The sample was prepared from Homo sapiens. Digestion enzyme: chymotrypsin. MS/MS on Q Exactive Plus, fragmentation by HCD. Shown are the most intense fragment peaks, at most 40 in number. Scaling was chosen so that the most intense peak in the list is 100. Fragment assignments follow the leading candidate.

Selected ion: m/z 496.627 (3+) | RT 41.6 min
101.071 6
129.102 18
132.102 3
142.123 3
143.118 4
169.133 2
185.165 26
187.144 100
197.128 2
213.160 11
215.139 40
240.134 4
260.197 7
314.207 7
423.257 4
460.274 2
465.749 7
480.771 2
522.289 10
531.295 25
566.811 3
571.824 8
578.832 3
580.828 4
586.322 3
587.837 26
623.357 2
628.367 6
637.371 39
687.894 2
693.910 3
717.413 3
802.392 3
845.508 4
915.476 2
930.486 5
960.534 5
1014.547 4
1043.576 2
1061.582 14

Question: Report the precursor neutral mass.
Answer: 1486.859 Da [(m/z − 1.00728) × 3].

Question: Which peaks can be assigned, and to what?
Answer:
  132.102 y1 +L
  260.197 y2 +K
  460.274 y4 +AE
  717.413 y6 +EK
  845.508 y7 +K
  423.257 y7²⁺
  960.534 y8 +D
  480.771 y8²⁺
  1061.582 y9 +T
  531.295 y9²⁺
  587.837 y10²⁺ +I
  637.371 y11²⁺ +V
  693.910 y12²⁺ +L
  215.139 b2 +TL
  314.207 b3 +V
  1043.576 y9-H2O
  522.289 y9-H2O²⁺
  578.832 y10-H2O²⁺
  628.367 y11-H2O²⁺
  197.128 b2-H2O
  187.144 a2
  185.165 int. LV-CO
  213.160 int. LV

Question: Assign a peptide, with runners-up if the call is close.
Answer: TLVITDKEKAEKL - confident